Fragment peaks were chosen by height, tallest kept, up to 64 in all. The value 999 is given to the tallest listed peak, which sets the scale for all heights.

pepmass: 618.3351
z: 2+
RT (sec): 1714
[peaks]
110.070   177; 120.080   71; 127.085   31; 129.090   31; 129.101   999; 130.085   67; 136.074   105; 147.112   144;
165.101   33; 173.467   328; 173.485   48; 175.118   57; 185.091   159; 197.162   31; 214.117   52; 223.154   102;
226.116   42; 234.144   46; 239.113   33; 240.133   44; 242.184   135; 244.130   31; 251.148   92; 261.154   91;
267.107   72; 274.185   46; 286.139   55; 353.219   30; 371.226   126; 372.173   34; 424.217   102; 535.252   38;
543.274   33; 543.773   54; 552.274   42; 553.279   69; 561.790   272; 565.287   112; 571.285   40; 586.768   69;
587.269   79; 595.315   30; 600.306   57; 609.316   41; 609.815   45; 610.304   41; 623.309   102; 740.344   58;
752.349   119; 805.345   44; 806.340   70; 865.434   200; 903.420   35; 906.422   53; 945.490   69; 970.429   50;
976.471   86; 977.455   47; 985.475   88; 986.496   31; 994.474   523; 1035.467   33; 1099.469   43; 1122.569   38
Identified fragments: y1 +K 147.112, y2 +N 261.154, y3 +Y 424.217, y4 +Q 552.274, y5 +A 623.309, y6 +E 752.349, y7 +L 865.434, y8 +E 994.474, y9 +K 1122.569, y9^2+ 561.790, b2 +IK 242.184, b3 +E 371.226, y1-18 129.101, y1-17 130.085, y2-17 244.130, y4-17 535.252, y8-18 976.471, y8-17 977.455, y9-17^2+ 553.279, b3-18 353.219, prec-17^2+ 609.815, internal ELE 372.173, Imm-Y 136.074
First choice: IKELEAQYNK (confidence 99%)
Monoisotopic mass: 1234.6558 Da
Mass error: -0.1 ppm
Matched intensity: 56%
Cleavages seen: 9 of 9

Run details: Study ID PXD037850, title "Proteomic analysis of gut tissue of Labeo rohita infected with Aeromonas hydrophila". The biological source of the sample is Labeo rohita. Conditions of this sample: material: intestine tissue; treatment: vehicle (PBS injection); time: 48 hours post infection. Digestion protease: trypsin. Instrument used: Orbitrap Fusion. Fragmentation used: HCD.